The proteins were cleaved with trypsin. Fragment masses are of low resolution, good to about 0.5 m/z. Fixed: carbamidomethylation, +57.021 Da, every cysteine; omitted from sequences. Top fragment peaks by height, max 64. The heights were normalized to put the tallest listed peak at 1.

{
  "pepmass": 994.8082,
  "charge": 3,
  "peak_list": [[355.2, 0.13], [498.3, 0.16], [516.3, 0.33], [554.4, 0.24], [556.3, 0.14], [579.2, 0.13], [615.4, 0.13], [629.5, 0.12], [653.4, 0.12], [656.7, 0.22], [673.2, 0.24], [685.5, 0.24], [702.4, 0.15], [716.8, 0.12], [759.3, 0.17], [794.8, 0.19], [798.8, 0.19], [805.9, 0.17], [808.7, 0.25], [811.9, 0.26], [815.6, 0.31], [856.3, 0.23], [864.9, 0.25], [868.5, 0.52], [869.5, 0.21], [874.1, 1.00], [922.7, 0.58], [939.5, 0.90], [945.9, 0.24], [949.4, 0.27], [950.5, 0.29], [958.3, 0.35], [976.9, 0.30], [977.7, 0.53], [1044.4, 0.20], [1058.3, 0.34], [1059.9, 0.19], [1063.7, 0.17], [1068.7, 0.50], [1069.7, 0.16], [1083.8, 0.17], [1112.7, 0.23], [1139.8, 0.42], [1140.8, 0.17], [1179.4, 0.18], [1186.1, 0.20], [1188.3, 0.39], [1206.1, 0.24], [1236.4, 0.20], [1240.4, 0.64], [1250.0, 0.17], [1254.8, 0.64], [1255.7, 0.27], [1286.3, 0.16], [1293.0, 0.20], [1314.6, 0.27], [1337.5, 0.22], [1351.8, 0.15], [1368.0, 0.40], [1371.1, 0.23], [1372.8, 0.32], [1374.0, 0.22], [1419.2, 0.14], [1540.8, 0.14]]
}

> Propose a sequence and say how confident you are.
FKEVPELTDEIANELDAEANTVDEYK
Match confidence: firm, 99%
Also possible: none in contention

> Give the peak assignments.
554.4,y4
653.4,y5
868.5,y7
939.5,y8
1068.7,y9
1139.8,y10
1254.8,y11
1368.0,y12
805.9,y14^2+
1240.4,y22^2+
1059.9,b9
1372.8,b12
808.7,b14^2+
864.9,b15^2+
922.7,b16^2+
958.3,b17^2+
1058.3,b19^2+
1337.5,b24^2+
869.5,y7 isotope
1069.7,y9 isotope
1140.8,y10 isotope
1255.7,y11 isotope
1374.0,b12 isotope

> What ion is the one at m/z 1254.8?
The peak at m/z 1254.8 belongs to y11, i.e. the last 11 residues (DAEANTVDEYK), charge 1+.

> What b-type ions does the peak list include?
b9, b12, b14, b15, b16, b17, b19 and b24.

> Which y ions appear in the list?
y4, y5, y7, y8, y9, y10, y11, y12, y14 and y22.

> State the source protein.
Trigger factor (tig, A6QHK9), residues 244 to 269.